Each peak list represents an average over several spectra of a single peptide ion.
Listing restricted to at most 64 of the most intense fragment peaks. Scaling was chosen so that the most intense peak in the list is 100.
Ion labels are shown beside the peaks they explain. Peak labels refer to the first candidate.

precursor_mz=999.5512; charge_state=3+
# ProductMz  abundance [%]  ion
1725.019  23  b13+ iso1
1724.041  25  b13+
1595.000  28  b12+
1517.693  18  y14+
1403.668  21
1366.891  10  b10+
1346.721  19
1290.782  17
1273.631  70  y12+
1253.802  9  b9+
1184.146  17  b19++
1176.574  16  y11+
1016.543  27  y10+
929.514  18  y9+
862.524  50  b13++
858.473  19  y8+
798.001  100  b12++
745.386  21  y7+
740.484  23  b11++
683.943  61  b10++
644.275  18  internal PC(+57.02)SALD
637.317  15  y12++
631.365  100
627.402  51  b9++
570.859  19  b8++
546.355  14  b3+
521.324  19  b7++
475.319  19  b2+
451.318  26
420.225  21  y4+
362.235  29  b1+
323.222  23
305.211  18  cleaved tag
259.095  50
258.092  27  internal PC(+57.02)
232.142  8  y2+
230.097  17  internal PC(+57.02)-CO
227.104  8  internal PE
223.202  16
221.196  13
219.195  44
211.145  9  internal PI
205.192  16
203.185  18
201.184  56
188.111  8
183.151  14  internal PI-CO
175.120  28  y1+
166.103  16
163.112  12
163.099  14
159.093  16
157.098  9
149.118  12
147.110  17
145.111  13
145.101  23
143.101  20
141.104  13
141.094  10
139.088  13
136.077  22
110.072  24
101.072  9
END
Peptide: (+304.21)-GIAIRPEVLLLDEPC(+57.02)SALDPISTGR (near certain)
Molecular formula: C124[13C]7H222N35[15N]O41S; Theoretical neutral mass: 2995.6319 Da; Intensity explained: 57%; Protein match: Phosphate import ATP-binding protein PstB (pstB, P0AAH0)

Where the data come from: The sample under study is from Escherichia coli. Frag. method: HCD.